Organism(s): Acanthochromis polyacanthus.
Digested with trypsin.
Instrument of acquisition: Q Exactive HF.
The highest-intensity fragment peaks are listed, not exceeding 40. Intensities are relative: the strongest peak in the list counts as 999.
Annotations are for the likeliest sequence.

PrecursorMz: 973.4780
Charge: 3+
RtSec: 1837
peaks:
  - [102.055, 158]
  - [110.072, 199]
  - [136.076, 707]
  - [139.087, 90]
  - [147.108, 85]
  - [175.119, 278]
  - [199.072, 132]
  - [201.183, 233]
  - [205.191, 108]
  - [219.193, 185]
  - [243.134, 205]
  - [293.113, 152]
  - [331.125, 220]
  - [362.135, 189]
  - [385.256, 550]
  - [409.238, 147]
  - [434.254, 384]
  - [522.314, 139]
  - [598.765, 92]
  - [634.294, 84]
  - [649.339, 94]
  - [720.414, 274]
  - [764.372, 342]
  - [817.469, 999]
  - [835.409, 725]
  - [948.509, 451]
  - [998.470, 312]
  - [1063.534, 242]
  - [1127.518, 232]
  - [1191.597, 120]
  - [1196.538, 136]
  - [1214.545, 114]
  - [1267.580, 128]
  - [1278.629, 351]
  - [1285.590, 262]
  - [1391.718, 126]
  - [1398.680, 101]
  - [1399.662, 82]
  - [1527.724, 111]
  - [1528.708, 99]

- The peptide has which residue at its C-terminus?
  R, arginine.

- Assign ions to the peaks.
  175.119 -> y(1); 385.256 -> y(3); 522.314 -> y(4); 720.414 -> y(6); 817.469 -> y(7); 409.238 -> y(7)(2+); 948.509 -> y(8); 1063.534 -> y(9); 1191.597 -> y(10); 1278.629 -> y(11); 1391.718 -> y(12); 434.254 -> b(1); 649.339 -> b(3); 764.372 -> b(4); 835.409 -> b(5); 998.470 -> b(6); 1127.518 -> b(7); 1214.545 -> b(8); 1285.590 -> b(9); 1398.680 -> b(10); 1527.724 -> b(11); 1267.580 -> b(20)(2+); 1196.538 -> b(8)-18; 243.134 -> internal-LE; 293.113 -> internal-YE; 331.125 -> internal-SQD; 102.055 -> E immonium; 110.072 -> H immonium; 136.076 -> Y immonium

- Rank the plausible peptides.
  - (itraq8)-ESQDAYESALEISQDMPPTHPIR, very strong

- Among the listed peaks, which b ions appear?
  b1, b3, b4, b5, b6, b7, b8, b9, b10, b11 and b20.

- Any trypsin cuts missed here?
  None.

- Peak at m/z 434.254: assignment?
  It is b(1) at m/z 434.254: the first residue (E), charge 1+.